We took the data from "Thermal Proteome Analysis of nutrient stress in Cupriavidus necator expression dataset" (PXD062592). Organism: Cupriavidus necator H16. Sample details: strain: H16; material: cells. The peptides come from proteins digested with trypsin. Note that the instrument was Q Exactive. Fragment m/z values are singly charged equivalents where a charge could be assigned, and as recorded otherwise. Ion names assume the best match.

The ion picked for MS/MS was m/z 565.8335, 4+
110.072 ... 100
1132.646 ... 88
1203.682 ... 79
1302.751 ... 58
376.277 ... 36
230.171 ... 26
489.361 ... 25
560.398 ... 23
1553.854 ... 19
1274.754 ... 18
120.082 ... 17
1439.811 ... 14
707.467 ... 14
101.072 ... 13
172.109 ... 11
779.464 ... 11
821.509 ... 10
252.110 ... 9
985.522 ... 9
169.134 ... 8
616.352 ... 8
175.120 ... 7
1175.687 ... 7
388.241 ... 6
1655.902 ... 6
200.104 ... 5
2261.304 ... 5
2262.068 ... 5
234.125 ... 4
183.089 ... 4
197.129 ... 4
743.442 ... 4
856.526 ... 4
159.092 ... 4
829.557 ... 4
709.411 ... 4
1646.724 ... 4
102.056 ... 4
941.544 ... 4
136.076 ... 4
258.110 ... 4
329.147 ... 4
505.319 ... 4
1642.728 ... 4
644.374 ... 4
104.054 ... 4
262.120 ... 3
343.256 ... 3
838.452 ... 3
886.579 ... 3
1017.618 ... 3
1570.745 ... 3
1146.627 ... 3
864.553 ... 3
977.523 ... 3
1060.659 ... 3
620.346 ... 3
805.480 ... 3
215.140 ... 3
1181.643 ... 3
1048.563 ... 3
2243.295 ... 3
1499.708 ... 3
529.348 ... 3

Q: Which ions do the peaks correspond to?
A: y1 +K(tmt) = 376.277, y2 +L = 489.361, y3 +A = 560.398, y4 +F = 707.467, y5 +N = 821.509, b1 +(tmt)-L = 343.256, b3 +K(tmt)E = 829.557, b4 +G = 886.579, b5 +M = 1017.618, b6 +D = 1132.646, b7 +A = 1203.682, b8 +V = 1302.751, b9 +H = 1439.811, b10 +N = 1553.854, y6-NH3 = 941.544, a7 = 1175.687, a8 = 1274.754, internal NF-CO = 234.125, internal HN = 252.110, internal NF = 262.120, imm(E) = 102.056, imm(M) = 104.054, imm(H) = 110.072, imm(F) = 120.082, whole tag = 230.171

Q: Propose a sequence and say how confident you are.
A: (tmt)-LK(tmt)EGMDAVHNFALK(tmt) (confidence 99%)

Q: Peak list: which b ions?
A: b1, b3, b4, b5, b6, b7, b8, b9 and b10.

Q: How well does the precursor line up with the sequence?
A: The expected m/z is 565.8327, making the error +1.4 ppm.

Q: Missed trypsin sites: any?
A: The enzyme failed to cut after K2, giving a count of 1.